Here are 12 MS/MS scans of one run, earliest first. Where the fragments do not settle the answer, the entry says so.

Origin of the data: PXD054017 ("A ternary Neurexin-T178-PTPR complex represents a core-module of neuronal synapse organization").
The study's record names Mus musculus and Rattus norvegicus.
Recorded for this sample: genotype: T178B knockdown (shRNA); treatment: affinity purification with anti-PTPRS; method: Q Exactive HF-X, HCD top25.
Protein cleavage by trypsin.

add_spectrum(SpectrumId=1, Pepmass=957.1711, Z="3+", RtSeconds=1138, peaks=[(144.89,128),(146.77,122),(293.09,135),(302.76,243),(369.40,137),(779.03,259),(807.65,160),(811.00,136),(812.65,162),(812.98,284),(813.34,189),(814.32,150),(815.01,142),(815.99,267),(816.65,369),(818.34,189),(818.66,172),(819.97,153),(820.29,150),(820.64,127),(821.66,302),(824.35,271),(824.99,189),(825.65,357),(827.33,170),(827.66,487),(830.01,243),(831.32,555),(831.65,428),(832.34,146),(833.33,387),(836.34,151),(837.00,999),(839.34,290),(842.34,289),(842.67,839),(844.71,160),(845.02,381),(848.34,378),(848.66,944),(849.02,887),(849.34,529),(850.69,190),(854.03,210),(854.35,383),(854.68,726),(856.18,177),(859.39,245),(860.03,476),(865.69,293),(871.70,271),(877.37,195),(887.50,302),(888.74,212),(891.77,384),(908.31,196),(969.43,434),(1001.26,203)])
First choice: not identified
Observed mass: 2868.491 Da

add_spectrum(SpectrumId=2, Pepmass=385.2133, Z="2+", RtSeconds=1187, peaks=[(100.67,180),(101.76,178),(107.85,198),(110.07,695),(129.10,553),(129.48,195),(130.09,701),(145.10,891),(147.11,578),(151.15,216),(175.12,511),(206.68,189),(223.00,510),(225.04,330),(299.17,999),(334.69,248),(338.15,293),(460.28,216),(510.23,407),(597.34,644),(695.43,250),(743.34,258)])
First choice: no peptide assigned
Observed mass: 768.412 Da

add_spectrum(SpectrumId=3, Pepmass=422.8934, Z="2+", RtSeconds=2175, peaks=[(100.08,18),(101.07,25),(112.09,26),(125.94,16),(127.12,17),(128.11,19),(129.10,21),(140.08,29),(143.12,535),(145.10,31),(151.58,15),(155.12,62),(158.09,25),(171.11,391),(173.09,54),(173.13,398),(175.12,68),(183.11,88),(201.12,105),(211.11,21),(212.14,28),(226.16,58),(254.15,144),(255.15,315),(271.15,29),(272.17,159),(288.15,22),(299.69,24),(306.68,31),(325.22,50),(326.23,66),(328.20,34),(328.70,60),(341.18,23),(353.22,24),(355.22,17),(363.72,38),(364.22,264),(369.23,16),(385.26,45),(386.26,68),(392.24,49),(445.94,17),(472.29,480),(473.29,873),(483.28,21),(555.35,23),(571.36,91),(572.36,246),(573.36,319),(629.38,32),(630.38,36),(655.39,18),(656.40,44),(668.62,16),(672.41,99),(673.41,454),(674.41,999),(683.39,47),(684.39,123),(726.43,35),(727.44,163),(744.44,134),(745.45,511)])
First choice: unassigned
Observed mass: 843.772 Da

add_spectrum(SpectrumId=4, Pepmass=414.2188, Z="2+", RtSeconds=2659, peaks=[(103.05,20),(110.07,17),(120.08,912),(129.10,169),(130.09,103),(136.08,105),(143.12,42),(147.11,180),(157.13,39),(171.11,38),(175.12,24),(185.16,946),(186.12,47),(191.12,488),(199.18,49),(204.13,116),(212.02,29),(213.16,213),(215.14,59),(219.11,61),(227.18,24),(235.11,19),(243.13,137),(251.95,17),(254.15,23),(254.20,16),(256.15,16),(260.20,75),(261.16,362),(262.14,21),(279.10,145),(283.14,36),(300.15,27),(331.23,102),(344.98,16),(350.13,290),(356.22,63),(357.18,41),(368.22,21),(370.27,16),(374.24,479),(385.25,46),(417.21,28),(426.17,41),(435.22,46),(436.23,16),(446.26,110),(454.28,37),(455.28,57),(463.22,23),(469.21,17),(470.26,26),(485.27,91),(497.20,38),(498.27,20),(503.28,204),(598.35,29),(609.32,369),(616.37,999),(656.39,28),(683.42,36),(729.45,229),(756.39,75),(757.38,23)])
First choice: AFYDAIK (high)
Monoisotopic mass: 826.4225 Da
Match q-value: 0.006
Observed mass: 826.423 Da
Order not shown by the fragments: none
Annotated peaks: imm(F) = 120.08 | a2 = 191.12 | y5 = 609.32 | int(YDA) = 350.13 | y1 = 147.11 | y1-H2O = 129.10 | y4 = 446.26 | imm(Y) = 136.08 | y1-NH3 = 130.09 | y3 = 331.23 | y2 = 260.20 | y6 = 756.39 | b2 = 219.11 | int(FYD) = 426.17 | b4 = 497.20 | int(DAI) = 300.15 | int(YDAI) = 463.22 | a4 = 469.21

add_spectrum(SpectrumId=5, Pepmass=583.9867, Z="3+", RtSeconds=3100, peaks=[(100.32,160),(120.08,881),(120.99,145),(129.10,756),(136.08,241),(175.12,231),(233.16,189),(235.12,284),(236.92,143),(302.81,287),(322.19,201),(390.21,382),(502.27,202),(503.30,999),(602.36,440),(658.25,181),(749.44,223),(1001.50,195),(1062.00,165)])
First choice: unknown
Observed mass: 1748.938 Da

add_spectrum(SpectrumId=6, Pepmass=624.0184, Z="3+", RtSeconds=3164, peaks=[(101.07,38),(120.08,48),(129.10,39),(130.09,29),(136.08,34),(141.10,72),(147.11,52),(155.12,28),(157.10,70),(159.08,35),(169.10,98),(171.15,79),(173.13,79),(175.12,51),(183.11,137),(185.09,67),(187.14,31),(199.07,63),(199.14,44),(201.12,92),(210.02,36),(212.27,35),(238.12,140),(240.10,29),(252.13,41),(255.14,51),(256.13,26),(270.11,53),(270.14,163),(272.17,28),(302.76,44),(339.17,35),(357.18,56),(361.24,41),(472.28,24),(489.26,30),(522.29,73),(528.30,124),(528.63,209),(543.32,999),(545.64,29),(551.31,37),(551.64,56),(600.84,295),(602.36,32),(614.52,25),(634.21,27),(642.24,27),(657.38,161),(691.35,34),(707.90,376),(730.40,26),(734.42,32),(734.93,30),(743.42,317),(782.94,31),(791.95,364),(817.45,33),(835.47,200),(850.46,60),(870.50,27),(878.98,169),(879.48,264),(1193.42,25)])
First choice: unassigned
Observed mass: 1869.033 Da

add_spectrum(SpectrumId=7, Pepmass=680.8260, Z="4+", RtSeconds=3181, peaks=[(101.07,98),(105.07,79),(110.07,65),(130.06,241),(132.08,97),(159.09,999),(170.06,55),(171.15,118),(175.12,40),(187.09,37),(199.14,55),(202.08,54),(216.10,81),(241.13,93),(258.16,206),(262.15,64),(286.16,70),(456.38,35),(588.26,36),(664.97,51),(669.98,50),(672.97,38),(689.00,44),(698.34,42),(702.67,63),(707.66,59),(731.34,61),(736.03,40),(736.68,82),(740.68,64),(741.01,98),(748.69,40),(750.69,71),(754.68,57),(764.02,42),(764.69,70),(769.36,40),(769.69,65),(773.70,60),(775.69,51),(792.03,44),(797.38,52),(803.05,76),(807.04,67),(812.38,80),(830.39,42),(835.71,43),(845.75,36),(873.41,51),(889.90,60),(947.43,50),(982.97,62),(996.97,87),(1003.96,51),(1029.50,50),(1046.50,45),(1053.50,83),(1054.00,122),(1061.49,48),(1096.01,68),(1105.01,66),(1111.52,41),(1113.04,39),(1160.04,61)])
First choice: no reliable match
Observed mass: 2719.275 Da

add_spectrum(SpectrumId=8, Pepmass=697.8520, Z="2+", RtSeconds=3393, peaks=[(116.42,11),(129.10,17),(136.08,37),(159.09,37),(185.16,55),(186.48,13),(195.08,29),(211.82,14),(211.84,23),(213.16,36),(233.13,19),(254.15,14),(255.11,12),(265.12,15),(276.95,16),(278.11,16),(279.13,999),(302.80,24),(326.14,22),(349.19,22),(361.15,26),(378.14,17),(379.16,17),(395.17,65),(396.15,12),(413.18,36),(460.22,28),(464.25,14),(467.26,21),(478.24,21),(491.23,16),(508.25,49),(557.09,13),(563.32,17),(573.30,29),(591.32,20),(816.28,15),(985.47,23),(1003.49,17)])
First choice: unknown
Observed mass: 1393.689 Da

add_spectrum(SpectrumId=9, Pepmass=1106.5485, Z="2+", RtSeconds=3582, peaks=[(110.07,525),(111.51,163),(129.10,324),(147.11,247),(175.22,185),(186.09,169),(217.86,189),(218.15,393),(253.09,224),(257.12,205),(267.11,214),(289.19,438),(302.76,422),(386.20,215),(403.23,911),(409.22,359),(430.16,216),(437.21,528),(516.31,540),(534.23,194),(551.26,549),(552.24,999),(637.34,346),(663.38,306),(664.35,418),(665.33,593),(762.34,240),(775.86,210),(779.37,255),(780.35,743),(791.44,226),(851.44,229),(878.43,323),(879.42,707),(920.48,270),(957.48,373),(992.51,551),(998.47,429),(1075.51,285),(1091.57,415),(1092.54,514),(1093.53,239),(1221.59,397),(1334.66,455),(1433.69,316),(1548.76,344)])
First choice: no peptide assigned
Observed mass: 2211.082 Da

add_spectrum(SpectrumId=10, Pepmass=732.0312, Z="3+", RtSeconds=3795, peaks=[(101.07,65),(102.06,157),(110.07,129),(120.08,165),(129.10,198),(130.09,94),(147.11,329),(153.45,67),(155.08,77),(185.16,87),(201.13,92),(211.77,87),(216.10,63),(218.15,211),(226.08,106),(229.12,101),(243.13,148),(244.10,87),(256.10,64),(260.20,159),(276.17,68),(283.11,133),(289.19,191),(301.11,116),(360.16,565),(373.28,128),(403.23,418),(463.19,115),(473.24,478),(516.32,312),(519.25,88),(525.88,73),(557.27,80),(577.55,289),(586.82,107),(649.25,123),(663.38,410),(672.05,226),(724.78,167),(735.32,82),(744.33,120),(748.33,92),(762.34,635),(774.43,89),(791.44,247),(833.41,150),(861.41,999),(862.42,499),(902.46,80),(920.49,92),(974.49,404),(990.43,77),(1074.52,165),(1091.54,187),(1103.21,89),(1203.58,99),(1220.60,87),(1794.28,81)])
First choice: none found
Observed mass: 2193.072 Da

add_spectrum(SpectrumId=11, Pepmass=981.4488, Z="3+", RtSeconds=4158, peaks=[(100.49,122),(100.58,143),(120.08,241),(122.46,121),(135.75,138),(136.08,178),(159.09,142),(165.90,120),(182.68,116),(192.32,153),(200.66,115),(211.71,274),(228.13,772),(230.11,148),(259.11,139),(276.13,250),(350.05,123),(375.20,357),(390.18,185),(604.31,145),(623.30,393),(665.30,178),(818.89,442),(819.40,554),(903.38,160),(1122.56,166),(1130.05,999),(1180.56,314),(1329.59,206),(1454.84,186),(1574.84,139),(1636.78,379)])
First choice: none found
Observed mass: 2941.325 Da

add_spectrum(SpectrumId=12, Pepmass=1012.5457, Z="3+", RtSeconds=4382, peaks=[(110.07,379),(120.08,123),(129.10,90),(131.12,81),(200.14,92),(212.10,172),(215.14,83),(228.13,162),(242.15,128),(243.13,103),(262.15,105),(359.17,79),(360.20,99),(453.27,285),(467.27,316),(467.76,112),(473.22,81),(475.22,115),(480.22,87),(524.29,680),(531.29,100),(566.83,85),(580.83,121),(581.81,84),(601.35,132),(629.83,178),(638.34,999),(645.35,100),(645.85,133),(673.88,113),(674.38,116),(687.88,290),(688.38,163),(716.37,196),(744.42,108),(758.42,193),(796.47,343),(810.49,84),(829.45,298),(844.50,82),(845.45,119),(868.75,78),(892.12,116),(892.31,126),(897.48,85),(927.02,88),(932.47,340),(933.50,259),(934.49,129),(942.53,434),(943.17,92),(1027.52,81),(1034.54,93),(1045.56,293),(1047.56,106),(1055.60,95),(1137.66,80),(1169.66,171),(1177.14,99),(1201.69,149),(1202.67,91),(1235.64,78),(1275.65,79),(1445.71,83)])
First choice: not identified
Observed mass: 3034.615 Da